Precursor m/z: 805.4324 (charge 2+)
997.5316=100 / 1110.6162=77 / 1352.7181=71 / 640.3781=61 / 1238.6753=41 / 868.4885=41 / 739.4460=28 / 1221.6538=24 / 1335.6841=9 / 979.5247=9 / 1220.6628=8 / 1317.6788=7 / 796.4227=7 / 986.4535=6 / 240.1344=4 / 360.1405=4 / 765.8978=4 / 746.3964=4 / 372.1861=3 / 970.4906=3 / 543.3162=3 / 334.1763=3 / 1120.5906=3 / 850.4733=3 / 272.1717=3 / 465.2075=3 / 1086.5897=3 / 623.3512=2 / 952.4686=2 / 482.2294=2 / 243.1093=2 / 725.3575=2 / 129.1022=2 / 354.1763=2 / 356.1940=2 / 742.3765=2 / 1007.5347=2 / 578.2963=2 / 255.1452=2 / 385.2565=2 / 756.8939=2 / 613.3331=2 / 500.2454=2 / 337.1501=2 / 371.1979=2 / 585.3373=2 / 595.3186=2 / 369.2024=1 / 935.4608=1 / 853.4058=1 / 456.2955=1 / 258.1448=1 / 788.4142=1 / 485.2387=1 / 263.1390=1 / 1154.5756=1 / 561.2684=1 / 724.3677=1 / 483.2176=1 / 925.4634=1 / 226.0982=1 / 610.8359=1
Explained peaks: [(272.17, "y2 +PR"), (385.26, "y3 +L"), (456.30, "y4 +A"), (640.38, "y6 +PS"), (739.45, "y7 +V"), (868.49, "y8 +E"), (997.53, "y9 +E"), (1110.62, "y10 +L"), (1238.68, "y11 +Q"), (1352.72, "y12 +N"), (258.14, "b2 +EK"), (372.19, "b3 +N"), (500.25, "b4 +Q"), (613.33, "b5 +L"), (742.38, "b6 +E"), (970.49, "b8 +EV"), (1154.58, "b10 +PS"), (255.15, "y2-NH3"), (623.35, "y6-NH3"), (850.47, "y8-H2O"), (979.52, "y9-H2O"), (1220.66, "y11-H2O"), (1221.65, "y11-NH3"), (610.84, "y11-H2O²⁺"), (1335.68, "y12-NH3"), (240.13, "b2-H2O"), (354.18, "b3-H2O"), (483.22, "b4-NH3"), (595.32, "b5-H2O"), (724.37, "b6-H2O"), (853.41, "b7-H2O"), (952.47, "b8-H2O"), (585.34, "a5"), (796.42, "precursor-H2O²⁺"), (243.11, "int. NQ"), (356.19, "int. NQL"), (485.24, "int. NQLE")]
Top candidate: EKNQLEEVPSALPR
Conf.: firm, 99%
Calculated mass: 1608.8471 Da | Backbone bonds with an ion: 10 of 13 | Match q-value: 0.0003 | Species: Mus musculus | Specificity: one end was not made by the enzyme | Order not shown by the fragments: E1-K2, P9-S10, P13-R14

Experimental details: The biological material was derived from Mus musculus. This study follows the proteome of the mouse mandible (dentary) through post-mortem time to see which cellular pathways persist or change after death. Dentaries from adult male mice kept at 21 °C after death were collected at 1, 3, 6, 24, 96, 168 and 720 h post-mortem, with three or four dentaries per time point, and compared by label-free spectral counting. Sample details: strain: CBB6F1; material: mandible (dentary); genotype: wild type; treatment: post-mortem at 21 °C; time: 24 h post-mortem. Proteins were proteolysed with trypsin. Acquisition instrument: Q Exactive.